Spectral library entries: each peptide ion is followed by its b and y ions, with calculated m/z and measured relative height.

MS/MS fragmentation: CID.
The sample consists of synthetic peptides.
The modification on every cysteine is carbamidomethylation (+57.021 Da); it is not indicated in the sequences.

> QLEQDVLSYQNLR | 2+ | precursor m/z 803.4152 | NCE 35
242.150 20 b2
288.203 40 y2
371.193 60 b3
402.246 140 y3
499.251 30 b4
530.305 360 y4
614.278 50 b5
618.323 30 y10++
682.844 40 y11++
693.368 400 y5
713.346 130 b6
739.386 20 y12++
780.400 999 y6
826.430 110 b7
893.484 889 y7
913.463 60 b8
992.552 190 y8
1076.526 40 b9
1107.579 170 y9
1204.584 30 b10
1235.638 110 y10
1318.627 20 b11
1364.680 120 y11
1431.711 30 b12

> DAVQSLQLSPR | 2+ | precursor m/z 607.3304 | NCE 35
175.119 20 y1
187.071 40 b2
272.172 509 y2
286.140 170 b3
359.204 999 y3
414.198 80 b4
464.764 220 y8++
472.288 350 y4
501.230 100 b5
514.298 230 y9++
600.346 360 y5
614.314 70 b6
713.430 170 y6
742.373 170 b7
800.462 509 y7
855.457 829 b8
928.521 390 y8
942.489 609 b9

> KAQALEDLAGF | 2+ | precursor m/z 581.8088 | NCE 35
166.086 80 y1
200.139 20 b2
223.108 370 y2
256.663 10 b5++
294.145 130 y3
328.198 60 b3
378.698 10 b7++
399.235 90 b4
407.229 50 y4
435.240 60 b8++
470.759 140 b9++
499.269 330 b10++
512.319 470 b5
522.256 290 y5
641.362 360 b6
651.298 390 y6
756.389 100 b7
764.383 100 y7
835.420 90 y8
869.473 400 b8
940.510 999 b9
963.478 30 y9
997.531 450 b10
1034.515 20 y10

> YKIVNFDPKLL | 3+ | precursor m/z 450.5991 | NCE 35
235.670 100 y4++
245.186 40 y2
292.166 100 b2
293.184 50 y5++
309.684 60 b5++
366.718 100 y6++
373.281 150 y3
383.218 90 b6++
405.250 30 b3
423.740 100 y7++
440.732 999 b7++
470.334 739 y4
504.318 120 b4
529.816 60 y9++
585.361 190 y5
593.863 130 y10++
609.848 160 b10++
618.361 70 b5
732.429 60 y6
765.429 10 b6
880.456 30 b7

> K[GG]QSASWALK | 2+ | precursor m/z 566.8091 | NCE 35
260.197 110 y2
308.656 10 b5++
331.234 190 y3
338.195 10 y6++
371.204 230 b2
401.696 10 b6++
437.214 20 b7++
445.740 20 y8++
458.236 100 b3
493.756 40 b8++
517.313 100 y4
529.273 90 b4
604.345 150 y5
616.305 60 b5
675.382 150 y6
762.414 999 y7
802.384 140 b6
873.421 180 b7
890.473 100 y8
986.505 200 b8

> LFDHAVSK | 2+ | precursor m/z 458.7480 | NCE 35
147.113 20 y1
234.145 110 y2
261.160 140 b2
271.158 20 y5++
328.672 100 y6++
333.213 40 y3
376.187 80 b3
385.695 10 b7++
402.206 400 y7++
404.250 70 y4
513.246 40 b4
541.309 230 y5
584.283 70 b5
656.336 999 y6
683.351 180 b6
770.383 100 b7
803.405 180 y7

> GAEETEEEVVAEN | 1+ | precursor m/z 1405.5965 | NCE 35
488.199 10 b5
617.241 20 b6
660.320 20 y6
746.284 30 b7
875.326 120 b8
918.405 20 y8
974.395 549 b9
1019.453 20 y9
1073.463 879 b10
1144.500 639 b11
1273.543 999 b12

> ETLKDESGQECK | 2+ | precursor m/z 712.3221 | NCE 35
307.143 464 y2
344.182 71 b3
436.186 107 y3
540.735 464 y9++
587.304 143 b5
597.277 250 y10++
621.266 285 y5
647.801 143 y11++
837.341 464 y7
952.368 999 y8
1080.463 285 y9
1117.501 143 b10
1193.547 71 y10

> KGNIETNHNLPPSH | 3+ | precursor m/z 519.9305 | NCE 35
156.077 90 y1
243.109 30 y2
300.167 90 b3
340.162 60 y3
401.204 80 y7++
413.251 20 b4
437.214 719 y4
447.725 250 b8++
458.225 20 y8++
504.746 509 b9++
508.749 999 y9++
542.293 40 b5
550.298 170 y5
561.289 340 b10++
573.270 40 y10++
609.815 90 b11++
629.812 30 y11++
643.341 10 b6
658.341 90 b12++
664.341 160 y6
686.834 50 y12++
701.857 320 b13++
715.345 450 y13++
757.384 80 b7
894.443 30 b8
1121.570 80 b10

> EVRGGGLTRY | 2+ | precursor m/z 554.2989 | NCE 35
182.081 40 y1
338.182 10 y2
385.219 30 b3
439.230 20 y3
440.243 50 y8++
442.241 20 b4
463.762 410 b9++
489.778 999 y9++
609.336 20 y5
666.357 40 y6
669.368 40 b7
723.378 110 y7
770.416 30 b8
926.517 40 b9

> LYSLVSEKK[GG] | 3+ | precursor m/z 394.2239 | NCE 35
261.156 60 y1
277.155 430 b2
303.166 110 y4++
352.701 110 y5++
364.187 40 b3
389.251 10 y2
409.243 30 y6++
452.759 999 y7++
460.758 70 b8++
477.271 90 b4
518.293 60 y3
534.290 679 y8++
576.339 30 b5
605.325 370 y4
704.394 260 y5